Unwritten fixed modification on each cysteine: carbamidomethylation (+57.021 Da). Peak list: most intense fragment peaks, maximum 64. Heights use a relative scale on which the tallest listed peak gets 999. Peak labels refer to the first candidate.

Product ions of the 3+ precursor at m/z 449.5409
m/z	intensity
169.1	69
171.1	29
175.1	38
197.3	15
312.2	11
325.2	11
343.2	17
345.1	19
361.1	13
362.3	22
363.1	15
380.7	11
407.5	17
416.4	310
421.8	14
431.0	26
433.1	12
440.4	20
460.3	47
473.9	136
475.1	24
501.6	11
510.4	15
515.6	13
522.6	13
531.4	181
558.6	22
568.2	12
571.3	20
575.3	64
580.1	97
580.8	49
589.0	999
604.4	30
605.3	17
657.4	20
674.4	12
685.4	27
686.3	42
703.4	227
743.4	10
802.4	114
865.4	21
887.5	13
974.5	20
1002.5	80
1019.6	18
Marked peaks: [(175.1, "y1"), (604.4, "y4"), (416.4, "y6^2"), (473.9, "y7^2"), (531.4, "y8^2"), (589.0, "y9^2"), (171.1, "b2"), (580.1, "y9-18^2 or y9-17^2")]
Top candidate: GLDDDAREYHR
Reliability: 99%
Modified residues: none
Chemical formula: C55H83N19O21
Monoisotopic mass: 1345.6011 Da
Mass error: -0.2 ppm
Bond coverage: 6 of 10
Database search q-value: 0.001
Precursor neutral mass: 1345.601 Da

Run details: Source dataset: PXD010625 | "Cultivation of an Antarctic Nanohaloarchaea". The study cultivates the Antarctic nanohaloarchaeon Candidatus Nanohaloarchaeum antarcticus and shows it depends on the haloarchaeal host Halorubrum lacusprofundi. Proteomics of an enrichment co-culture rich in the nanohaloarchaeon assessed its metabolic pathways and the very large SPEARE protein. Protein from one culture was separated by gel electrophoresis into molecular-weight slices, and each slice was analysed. Sample details: run type: fraction series; organism: Candidatus Nanohaloarchaeum antarcticus with Halorubrum lacusprofundi (enrichment co-culture); material: cells (whole cell protein extract); extract: SDS-PAGE gel slice, in-gel trypsin digest; fraction: gel slice 175-315 kDa. The sample was digested using trypsin. Analysis was carried out on Orbitrap Fusion Lumos. Fragment m/z values are accurate only to about 0.5.